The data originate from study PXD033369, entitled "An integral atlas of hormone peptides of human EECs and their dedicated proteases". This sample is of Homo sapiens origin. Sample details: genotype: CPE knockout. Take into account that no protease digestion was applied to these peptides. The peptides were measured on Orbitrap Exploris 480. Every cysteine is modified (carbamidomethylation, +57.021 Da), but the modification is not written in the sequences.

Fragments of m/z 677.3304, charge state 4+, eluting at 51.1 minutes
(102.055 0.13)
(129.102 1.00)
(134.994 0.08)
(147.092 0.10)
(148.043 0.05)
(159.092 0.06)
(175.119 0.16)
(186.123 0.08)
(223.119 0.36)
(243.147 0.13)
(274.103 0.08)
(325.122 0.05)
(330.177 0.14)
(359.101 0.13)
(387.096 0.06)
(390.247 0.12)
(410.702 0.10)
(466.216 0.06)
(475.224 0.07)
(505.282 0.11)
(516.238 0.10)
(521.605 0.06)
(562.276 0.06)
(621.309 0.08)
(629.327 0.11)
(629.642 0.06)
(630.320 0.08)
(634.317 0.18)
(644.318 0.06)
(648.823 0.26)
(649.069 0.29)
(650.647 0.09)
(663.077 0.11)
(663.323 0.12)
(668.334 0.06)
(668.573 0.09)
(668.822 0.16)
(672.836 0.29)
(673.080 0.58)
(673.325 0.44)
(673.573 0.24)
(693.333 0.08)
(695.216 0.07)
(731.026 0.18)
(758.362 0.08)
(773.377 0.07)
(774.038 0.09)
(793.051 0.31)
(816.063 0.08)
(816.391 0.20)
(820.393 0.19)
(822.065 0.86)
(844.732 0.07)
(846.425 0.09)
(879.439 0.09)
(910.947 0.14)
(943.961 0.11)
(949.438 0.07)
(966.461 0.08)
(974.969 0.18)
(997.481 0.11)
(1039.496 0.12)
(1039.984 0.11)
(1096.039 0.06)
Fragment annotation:
175.12 → y1 +R
390.25 → y3 +SK
505.28 → y4 +D
634.32 → y5 +E
820.39 → y6 +W
410.70 → y6(2+)
949.44 → y7 +E
475.22 → y7(2+)
521.61 → y12(3+)
846.43 → y13(2+) +E
910.95 → y14(2+) +E
974.97 → y15(2+) +Q
1039.50 → y16(2+) +E
693.33 → y16(3+)
1096.04 → y17(2+) +L
731.03 → y17(3+)
774.04 → y18(3+) +E
793.05 → y19(3+) +G
822.07 → y20(3+) +S
648.82 → y21(4+) +K
663.08 → y22(4+) +G
243.15 → b3 +GGK
330.18 → b4 +S
516.24 → b6 +GE
629.33 → b7 +L
758.36 → b8 +E
879.44 → b16(2+)
943.96 → b17(2+) +E
629.64 → b17(3+)
844.73 → b22(3+)
466.22 → y7-H2O(2+)
630.32 → y10-H2O(2+)
773.38 → y12-NH3(2+)
966.46 → y15-NH3(2+)
672.84 → p-H2O(4+)
673.08 → p-NH3(4+)
186.12 → internal GK
274.10 → internal SGE
102.06 → Imm-E
159.09 → Imm-W
649.07 → y21(4+)+i
663.32 → y22(4+)+i
673.33 → p-NH3(4+)+i
673.57 → p-NH3(4+)+2i
Assignment: GGKSGELEQEEERLSKEWEDSKR [firm]
Chemical formula: C112H180N34O44; Precursor mass error: +1.2 ppm; Explained intensity: 70%; Cleavages seen: 17 of 22; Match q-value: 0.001; Protein: Chromogranin-A (CHGA, P10645); Residues: 319-341; Observed mass: 2705.292 Da; Residues the ladder does not order: E12-K16, S21-K22